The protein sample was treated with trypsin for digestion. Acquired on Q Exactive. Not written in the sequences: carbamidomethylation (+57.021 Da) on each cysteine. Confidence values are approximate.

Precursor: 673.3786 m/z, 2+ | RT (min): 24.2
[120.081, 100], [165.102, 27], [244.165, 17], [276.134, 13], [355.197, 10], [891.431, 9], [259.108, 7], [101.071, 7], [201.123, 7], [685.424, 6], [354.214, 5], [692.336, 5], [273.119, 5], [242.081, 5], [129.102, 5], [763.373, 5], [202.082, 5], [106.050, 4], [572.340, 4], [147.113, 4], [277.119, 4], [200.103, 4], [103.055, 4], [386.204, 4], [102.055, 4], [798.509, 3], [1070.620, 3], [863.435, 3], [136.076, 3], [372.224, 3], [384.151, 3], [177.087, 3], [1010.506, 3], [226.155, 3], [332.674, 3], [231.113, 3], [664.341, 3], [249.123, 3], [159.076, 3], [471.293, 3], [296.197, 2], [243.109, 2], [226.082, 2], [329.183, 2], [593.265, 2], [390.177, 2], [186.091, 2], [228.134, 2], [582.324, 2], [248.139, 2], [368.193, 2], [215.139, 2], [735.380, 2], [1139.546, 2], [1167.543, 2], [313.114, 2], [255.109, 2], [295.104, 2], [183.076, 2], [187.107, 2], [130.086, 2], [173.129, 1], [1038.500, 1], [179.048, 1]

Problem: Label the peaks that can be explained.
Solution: 147.113: y1; 244.165: y2; 372.224: y3; 471.293: y4; 572.340: y5; 685.424: y6; 798.509: y7; 1070.620: y10; 276.134: b2; 390.177: b3; 129.102: y1-18; 130.086: y1-17; 226.155: y2-18; 354.214: y3-18; 355.197: y3-17; 259.108: b2-17; 248.139: a2; 159.076: internal SA; 173.129: internal TV-28; 201.123: internal TV; 202.082: internal NS; 215.139: internal LT; 228.134: internal VQ; 243.109: internal QN; 255.109: internal NSA-18; 273.119: internal NSA; 329.183: internal TVQ; 386.204: internal NSAI; 101.071: imm(Q); 120.081: imm(F)

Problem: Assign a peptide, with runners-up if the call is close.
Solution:
* FQNSAILTVQPK	near certain, 99%

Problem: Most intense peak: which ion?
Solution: At m/z 120.081: imm(F), corresponding to the immonium ion of phenylalanine.

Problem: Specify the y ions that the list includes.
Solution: y1, y2, y3, y4, y5, y6, y7 and y10.

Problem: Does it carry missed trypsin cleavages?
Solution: There are none.